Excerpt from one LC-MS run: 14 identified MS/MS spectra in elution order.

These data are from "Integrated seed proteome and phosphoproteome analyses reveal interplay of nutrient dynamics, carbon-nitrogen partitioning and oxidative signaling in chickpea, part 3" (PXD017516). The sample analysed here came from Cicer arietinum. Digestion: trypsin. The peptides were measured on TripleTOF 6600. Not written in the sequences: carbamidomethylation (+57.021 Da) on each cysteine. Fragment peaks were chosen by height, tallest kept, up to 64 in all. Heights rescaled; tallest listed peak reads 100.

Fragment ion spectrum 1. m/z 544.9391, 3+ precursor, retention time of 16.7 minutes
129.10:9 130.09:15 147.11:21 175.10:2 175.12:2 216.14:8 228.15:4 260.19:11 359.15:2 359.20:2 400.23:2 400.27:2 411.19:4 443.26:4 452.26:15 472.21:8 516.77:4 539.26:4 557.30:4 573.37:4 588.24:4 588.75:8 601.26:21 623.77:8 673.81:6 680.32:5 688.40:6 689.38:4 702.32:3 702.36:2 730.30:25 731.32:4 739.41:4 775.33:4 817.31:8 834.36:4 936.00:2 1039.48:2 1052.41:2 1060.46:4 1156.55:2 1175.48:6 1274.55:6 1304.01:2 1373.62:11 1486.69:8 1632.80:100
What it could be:
1. AREDEESKDDVVLK (prob. 99%)
Error: -2.9 ppm | Intensity explained: 76% | Protein: Protein EMBRYO DEFECTIVE 514-like (LOC101515238, A0A3Q7YFQ7)
Interpreted peaks: 1632.80 (prec); 730.30 (b6); 147.11 (y1); 601.26 (b5); 130.09 (y1-NH3); 452.26 (y8^2); 260.19 (y2); 1373.62 (b12); 129.10 (y1-H2O); 472.21 (b4); 1486.69 (b13); 1175.48 (b10); 688.40 (y6); 1274.55 (b11); 228.15 (b2); 443.26 (y8-H2O^2); 516.77 (y9^2); 539.26 (prec-NH3^3); 573.37 (y5); 588.24 (b10^2); 1060.46 (b9); 400.23 (y7-NH3^2)

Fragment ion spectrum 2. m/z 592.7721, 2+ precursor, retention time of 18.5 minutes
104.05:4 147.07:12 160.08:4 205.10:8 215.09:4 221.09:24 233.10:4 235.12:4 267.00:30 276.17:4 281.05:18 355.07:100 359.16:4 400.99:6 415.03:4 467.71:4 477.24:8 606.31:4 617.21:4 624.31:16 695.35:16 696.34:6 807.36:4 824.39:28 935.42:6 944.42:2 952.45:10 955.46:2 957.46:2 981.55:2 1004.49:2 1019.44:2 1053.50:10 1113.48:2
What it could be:
1. MTQEAFSNTR (prob. 99%)
Error: +0.4 ppm | Intensity explained: 35% | Protein: Pre-mRNA-processing-splicing factor 8A (LOC101510839, A0A1S2XEC9)
Interpreted peaks: 824.39 (y7); 624.31 (y5); 695.35 (y6); 1053.50 (y9); 952.45 (y8); 205.10 (a2); 477.24 (y4); 935.42 (y8-NH3); 104.05 (imm(M)); 215.09 (b2-H2O); 276.17 (y2); 359.16 (internal-TQE); 606.31 (y5-H2O); 807.36 (y7-NH3)

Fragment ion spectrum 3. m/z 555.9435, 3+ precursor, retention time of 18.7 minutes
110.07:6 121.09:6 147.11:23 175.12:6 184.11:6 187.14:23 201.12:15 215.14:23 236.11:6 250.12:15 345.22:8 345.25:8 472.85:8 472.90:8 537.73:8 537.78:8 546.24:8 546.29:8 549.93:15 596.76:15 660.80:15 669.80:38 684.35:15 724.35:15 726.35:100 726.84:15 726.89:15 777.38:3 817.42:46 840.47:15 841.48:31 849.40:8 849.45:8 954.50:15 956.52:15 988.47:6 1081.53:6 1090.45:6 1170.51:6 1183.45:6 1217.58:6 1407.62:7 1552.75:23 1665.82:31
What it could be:
1. ITLCSHHPCVVGSAK (prob. 90%)
Error: -2.4 ppm | Intensity explained: 51% | Protein: Protein ILITYHIA (LOC101490900, A0A1S3E2I3)
Interpreted peaks: 726.35 (y13^2); 817.42 (y8); 669.80 (y12^2); 1665.82 (prec); 147.11 (y1); 215.14 (b2); 1552.75 (y14); 201.12 (y2-NH3); 660.80 (y12-H2O^2); 954.50 (y9); 849.40 (b7); 110.07 (imm(H))

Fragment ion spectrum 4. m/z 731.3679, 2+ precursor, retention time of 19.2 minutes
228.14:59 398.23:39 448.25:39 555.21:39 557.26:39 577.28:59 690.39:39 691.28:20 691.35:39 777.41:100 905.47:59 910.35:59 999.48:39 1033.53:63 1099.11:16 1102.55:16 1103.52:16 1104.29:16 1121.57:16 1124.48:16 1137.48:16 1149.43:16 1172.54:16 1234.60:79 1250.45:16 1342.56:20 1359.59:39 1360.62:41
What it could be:
1. LNNSQQSIESVSR (prob. 99%)
Error: -0.5 ppm | Intensity explained: 49% | Protein: Regulation of nuclear pre-mRNA domain-containing protein 1A-like isoform X1 (LOC101515382, A0A1S2XHZ1)
Interpreted peaks: 777.41 (y7); 1234.60 (y11); 1033.53 (y9); 228.14 (b2); 905.47 (y8); 448.25 (y4); 557.26 (b5); 690.39 (y6); 1102.55 (y10-H2O); 1103.52 (y10-NH3)

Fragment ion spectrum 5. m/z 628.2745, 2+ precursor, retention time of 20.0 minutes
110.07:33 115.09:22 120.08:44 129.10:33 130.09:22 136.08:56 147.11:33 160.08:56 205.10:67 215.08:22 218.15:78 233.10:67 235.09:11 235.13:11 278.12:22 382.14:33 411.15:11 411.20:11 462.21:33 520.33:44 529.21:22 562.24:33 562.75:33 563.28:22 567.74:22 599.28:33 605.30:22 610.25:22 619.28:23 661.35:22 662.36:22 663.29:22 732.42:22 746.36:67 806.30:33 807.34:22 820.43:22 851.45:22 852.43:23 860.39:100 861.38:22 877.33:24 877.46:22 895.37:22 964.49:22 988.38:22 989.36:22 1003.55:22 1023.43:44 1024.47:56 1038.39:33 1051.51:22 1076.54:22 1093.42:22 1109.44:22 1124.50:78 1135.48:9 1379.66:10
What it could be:
1. MTYNFHEDAK (prob. 99%)
Error: +0.4 ppm | Intensity explained: 51% | Protein: Eukaryotic translation initiation factor isoform 4E (LOC101515432, A0A1S2Y2N2)
Interpreted peaks: 860.39 (y7); 218.15 (y2); 1124.50 (y9); 205.10 (a2); 233.10 (b2); 746.36 (y6); 136.08 (imm(Y)); 120.08 (imm(F)); 1023.43 (y8); 110.07 (imm(H)); 129.10 (y1-H2O); 147.11 (y1); 462.21 (y4); 562.24 (internal-YNFH); 562.75 (y9^2); 599.28 (y5); 1038.39 (b8); 130.09 (y1-NH3); 529.21 (internal-FHED); 1109.44 (b9)

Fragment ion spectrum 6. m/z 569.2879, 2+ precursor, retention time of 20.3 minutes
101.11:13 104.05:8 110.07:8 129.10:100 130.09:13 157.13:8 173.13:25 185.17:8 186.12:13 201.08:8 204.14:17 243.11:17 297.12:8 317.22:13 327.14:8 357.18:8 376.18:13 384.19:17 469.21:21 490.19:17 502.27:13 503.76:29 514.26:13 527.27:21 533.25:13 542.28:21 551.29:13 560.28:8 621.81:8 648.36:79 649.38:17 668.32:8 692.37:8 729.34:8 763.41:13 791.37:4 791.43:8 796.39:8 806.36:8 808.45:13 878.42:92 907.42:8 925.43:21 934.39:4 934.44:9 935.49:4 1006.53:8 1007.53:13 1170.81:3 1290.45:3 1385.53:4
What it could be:
1. MKDDPSFIGK (prob. 90%)
Error: +6.7 ppm | Intensity explained: 54% | Protein: Brefeldin A-inhibited guanine nucleotide-exchange protein 5 (LOC101501224, A0A1S2YPU7)
Interpreted peaks: 129.10 (y1-H2O); 878.42 (y8); 648.36 (y6); 503.76 (y9^2); 204.14 (y2); 243.11 (b2-NH3); 490.19 (b4); 130.09 (y1-NH3); 186.12 (y2-H2O); 317.22 (y3); 502.27 (internal-PSFIG); 763.41 (y7); 934.44 (b8); 104.05 (imm(M)); 560.28 (prec-H2O^2); 1006.53 (y9)

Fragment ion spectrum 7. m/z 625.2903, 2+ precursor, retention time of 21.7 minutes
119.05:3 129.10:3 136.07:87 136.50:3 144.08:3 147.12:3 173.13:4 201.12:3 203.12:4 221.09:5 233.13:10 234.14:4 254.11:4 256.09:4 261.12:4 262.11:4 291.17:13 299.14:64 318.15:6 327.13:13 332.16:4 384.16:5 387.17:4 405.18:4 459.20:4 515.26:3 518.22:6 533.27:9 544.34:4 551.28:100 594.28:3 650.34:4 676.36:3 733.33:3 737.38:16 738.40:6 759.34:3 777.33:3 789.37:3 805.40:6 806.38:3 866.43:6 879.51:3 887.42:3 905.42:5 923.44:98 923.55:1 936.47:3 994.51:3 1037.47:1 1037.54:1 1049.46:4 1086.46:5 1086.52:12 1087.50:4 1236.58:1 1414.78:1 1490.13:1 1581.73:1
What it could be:
1. YYGESVPYGSK (prob. 99%)
Error: -0.2 ppm | Intensity explained: 80%
Interpreted peaks: 551.28 (y5); 923.44 (y9); 136.07 (imm(Y)); 299.14 (a2); 737.38 (y7); 327.13 (b2); 291.17 (y3); 1086.52 (y10); 233.13 (internal-PY-CO); 533.27 (y5-H2O); 318.15 (internal-PYG); 866.43 (y8); 221.09 (internal-YG); 384.16 (b3); 905.42 (y9-H2O); 650.34 (y6); 234.14 (y2); 261.12 (internal-PY); 405.18 (internal-PYGS); 129.10 (y1-H2O); 147.12 (y1)

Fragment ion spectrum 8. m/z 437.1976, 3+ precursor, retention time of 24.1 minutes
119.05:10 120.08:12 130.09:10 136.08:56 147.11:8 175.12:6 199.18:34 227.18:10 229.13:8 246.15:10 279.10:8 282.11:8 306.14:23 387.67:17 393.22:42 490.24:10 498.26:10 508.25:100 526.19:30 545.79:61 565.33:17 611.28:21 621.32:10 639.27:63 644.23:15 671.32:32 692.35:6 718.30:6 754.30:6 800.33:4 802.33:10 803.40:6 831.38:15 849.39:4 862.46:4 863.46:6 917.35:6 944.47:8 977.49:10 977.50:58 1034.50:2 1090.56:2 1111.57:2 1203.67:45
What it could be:
1. GSHEDIYDFAR (prob. 99%)
Error: -1.9 ppm | Intensity explained: 47% | Protein: Uncharacterized protein LOC101498072 isoform X1 (LOC101498072, A0A1S2Y5N9)
Interpreted peaks: 508.25 (y4); 639.27 (b6); 136.08 (imm(Y)); 393.22 (y3); 671.32 (y5); 526.19 (b5); 120.08 (imm(F)); 802.33 (b7); 246.15 (y2); 490.24 (y4-H2O); 229.13 (y2-NH3); 175.12 (y1); 917.35 (b8)

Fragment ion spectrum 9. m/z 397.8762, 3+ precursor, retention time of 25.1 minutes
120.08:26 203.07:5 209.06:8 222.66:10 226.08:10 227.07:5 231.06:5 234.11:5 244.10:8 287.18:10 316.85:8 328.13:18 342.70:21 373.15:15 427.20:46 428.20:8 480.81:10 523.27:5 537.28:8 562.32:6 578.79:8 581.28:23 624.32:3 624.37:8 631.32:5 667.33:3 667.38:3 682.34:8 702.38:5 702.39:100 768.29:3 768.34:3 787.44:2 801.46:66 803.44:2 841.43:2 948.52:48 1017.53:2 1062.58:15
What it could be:
1. ENFVEELRR (prob. 99%)
Error: +2.0 ppm | Intensity explained: 62% | Protein: Histidine--tRNA ligase, cytoplasmic (LOC101510920, A0A1S2Y2D5)
Interpreted peaks: 702.39 (y5); 801.46 (y6); 948.52 (y7); 120.08 (imm(F)); 342.70 (y5-H2O^2); 373.15 (b3-H2O); 1062.58 (y8); 222.66 (y3^2); 226.08 (b2-H2O); 287.18 (y4^2); 244.10 (b2); 227.07 (b2-NH3); 523.27 (y8-NH3^2)

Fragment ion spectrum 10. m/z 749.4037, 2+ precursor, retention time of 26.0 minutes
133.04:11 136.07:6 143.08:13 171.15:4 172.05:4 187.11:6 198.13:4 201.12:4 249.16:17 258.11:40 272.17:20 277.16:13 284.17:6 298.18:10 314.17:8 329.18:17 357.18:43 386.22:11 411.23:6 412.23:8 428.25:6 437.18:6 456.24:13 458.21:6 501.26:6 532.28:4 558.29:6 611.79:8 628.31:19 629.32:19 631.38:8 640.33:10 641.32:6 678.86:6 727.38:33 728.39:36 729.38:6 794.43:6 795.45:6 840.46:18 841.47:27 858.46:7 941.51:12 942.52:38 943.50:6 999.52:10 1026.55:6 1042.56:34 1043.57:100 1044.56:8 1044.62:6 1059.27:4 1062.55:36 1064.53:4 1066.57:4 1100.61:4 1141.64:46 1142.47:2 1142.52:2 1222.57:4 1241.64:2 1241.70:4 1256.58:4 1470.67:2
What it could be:
1. AADVVTTIVQNNPR (prob. 99%)
Error: -1.2 ppm | Intensity explained: 42% | Protein: Hsp70 nucleotide exchange factor fes1-like isoform X1 (LOC101515362, A0A1S2YLF4)
Interpreted peaks: 1141.64 (y10); 357.18 (b4); 258.11 (b3); 1042.56 (y9); 727.38 (y6); 272.17 (y2); 628.31 (y5); 840.46 (y7); 329.18 (a4); 143.08 (b2); 456.24 (b5); 941.51 (y8); 386.22 (y3); 640.33 (b7-H2O); 314.17 (internal-DVV); 412.23 (y7-NH3^2); 428.25 (a5)

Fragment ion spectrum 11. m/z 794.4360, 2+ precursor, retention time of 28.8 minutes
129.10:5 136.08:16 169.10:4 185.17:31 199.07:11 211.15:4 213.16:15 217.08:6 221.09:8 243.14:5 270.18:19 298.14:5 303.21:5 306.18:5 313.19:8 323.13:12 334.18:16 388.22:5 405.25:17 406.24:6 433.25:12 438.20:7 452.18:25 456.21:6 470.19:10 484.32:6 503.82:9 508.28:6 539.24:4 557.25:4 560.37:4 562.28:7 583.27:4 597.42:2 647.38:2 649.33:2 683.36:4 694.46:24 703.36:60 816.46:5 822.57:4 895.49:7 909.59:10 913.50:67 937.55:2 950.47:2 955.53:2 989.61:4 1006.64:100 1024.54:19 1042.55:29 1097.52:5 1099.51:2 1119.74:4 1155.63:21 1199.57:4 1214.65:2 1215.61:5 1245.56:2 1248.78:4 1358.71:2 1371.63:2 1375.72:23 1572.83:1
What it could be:
1. VIGYIEPLPAESATK (prob. 99%)
Error: +1.2 ppm | Intensity explained: 57% | Protein: Elongation factor G, mitochondrial (LOC101491113, A0A1S3EJJ8)
Interpreted peaks: 913.50 (y9); 703.36 (y7); 185.17 (a2); 1042.55 (y10); 1375.72 (y13); 1155.63 (y11); 270.18 (b3); 1024.54 (y10-H2O); 405.25 (a4); 136.08 (imm(Y)); 334.18 (internal-IGY); 213.16 (b2); 433.25 (b4); 199.07 (internal-ES-H2O); 221.09 (internal-GY); 895.49 (y9-H2O); 508.28 (internal-PLPAE); 406.24 (y4); 217.08 (internal-ES); 456.21 (internal-PAESA); 129.10 (y1-H2O); 243.14 (internal-IE); 388.22 (y4-H2O); 816.46 (y8); 169.10 (internal-PA)

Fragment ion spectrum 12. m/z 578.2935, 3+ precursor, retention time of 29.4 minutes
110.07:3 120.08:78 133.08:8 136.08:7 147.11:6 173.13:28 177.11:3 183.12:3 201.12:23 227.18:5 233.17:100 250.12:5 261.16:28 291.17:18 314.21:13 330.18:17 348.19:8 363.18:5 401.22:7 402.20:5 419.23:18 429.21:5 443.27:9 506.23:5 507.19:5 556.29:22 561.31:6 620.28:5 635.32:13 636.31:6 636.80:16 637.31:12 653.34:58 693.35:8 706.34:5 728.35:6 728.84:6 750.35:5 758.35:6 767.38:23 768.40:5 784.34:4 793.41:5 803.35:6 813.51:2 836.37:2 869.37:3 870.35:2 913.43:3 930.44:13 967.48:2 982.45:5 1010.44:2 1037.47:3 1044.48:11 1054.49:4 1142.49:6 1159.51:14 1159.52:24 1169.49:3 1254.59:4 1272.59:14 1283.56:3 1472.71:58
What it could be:
1. FLSLLDNYNPHQGSK (prob. 99%)
Error: +0.4 ppm | Intensity explained: 84% | Protein: Poly(U)-specific endoribonuclease-B (LOC101494319, A0A1S2YS37)
Interpreted peaks: 233.17 (a2); 120.08 (imm(F)); 1472.71 (y13); 653.34 (y6); 173.13 (internal-LS-CO); 261.16 (b2); 1159.52 (y10); 767.38 (y7); 201.12 (internal-LS); 556.29 (y5); 419.23 (y4); 291.17 (y3); 330.18 (b3-H2O); 636.80 (y11^2); 1272.59 (y11); 314.21 (internal-LSL); 930.44 (y8); 635.32 (y6-H2O); 1044.48 (y9); 443.27 (b4-H2O); 693.35 (y12^2); 348.19 (b3); 136.08 (imm(Y)); 401.22 (y4-H2O); 1142.49 (y10-NH3); 147.11 (y1); 636.31 (y6-NH3); 728.35 (y13-NH3^2); 402.20 (y4-NH3); 363.18 (internal-PHQ); 506.23 (internal-LDNY); 750.35 (y7-NH3); 793.41 (y14^2); 1254.59 (y11-H2O); 110.07 (imm(H)); 183.12 (internal-LS-H2O); 913.43 (y8-NH3)

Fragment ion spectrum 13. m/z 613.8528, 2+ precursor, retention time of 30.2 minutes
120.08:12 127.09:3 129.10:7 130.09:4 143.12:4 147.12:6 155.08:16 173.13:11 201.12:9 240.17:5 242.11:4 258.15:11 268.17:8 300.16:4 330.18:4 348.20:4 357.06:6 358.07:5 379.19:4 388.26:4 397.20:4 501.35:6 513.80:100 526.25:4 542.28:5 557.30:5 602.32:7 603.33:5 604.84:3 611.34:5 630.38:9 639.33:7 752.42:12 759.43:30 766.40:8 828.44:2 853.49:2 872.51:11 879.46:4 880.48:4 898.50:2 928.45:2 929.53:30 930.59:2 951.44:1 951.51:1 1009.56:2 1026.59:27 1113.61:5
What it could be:
1. LSPGIEELIQK (prob. 99%)
Error: -0.6 ppm | Intensity explained: 72% | Protein: phosphoserine phosphatase (LOC101498281, A0A1S2Y5X0)
Interpreted peaks: 513.80 (y9^2); 759.43 (y6); 929.53 (y8); 1026.59 (y9); 155.08 (internal-PG); 872.51 (y7); 173.13 (a2); 258.15 (y2-NH3); 201.12 (b2); 630.38 (y5); 639.33 (internal-PGIEEL); 129.10 (y1-H2O); 147.12 (y1); 501.35 (y4); 557.30 (y10^2); 1113.61 (y10); 130.09 (y1-NH3); 242.11 (internal-SPG); 300.16 (internal-GIE); 388.26 (y3); 127.09 (internal-PG-CO); 604.84 (prec-H2O^2); 1009.56 (y9-NH3)

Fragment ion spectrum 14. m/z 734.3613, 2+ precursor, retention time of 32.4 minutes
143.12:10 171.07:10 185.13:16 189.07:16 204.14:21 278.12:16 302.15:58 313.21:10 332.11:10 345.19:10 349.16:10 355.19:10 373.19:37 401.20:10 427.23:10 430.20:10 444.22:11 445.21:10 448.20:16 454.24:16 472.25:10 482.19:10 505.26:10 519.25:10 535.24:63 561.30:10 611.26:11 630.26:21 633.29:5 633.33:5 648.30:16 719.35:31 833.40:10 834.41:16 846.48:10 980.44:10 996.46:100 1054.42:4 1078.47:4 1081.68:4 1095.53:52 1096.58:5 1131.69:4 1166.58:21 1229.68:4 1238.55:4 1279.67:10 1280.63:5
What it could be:
1. GMLAVYNALSEDGK (prob. 99%)
Error: +0.4 ppm | Intensity explained: 64%
Interpreted peaks: 996.46 (y9); 535.24 (y5); 302.15 (b3); 1095.53 (y10); 373.19 (b4); 719.35 (y7); 1166.58 (y11); 204.14 (y2); 185.13 (internal-LA); 189.07 (b2); 278.12 (internal-YN); 448.20 (y4); 332.11 (internal-SED); 401.20 (internal-ALSE); 430.20 (y4-H2O); 472.25 (b5); 833.40 (y8); 1279.67 (y12)